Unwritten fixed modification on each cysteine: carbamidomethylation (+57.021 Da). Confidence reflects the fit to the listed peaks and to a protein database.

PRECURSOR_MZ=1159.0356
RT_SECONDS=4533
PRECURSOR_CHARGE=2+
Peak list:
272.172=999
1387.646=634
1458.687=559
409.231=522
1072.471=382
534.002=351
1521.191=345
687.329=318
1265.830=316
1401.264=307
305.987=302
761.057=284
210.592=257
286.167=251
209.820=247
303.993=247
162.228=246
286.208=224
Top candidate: TLSEANATAADISGSEM[+15.9949]SGVHPR
Match confidence: probable
Mods: oxidation on M17
Formula: C93H153N29O38S
Monoisotopic mass: 2316.0652 Da
Precursor mass error: -3.7 ppm
Backbone bonds with an ion: 6 of 22
Neutral mass: 2316.057 Da
Order not shown by the fragments: T1-A7, T8-A9, D11-S13, G14-V20, P22-R23
Fragment matches: y2+ +PR at 272.172, y3+ +H at 409.231, y10+ at 1072.471, y13+ +DIS at 1387.646, y14+ +A at 1458.687, b7+ at 687.329

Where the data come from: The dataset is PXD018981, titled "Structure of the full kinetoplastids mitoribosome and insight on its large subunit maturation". Species in the dataset: Leishmania tarentolae and Trypanosoma cruzi cruzi. The enzyme used for digestion was trypsin. Precursors were fragmented using HCD; instrument: Q Exactive.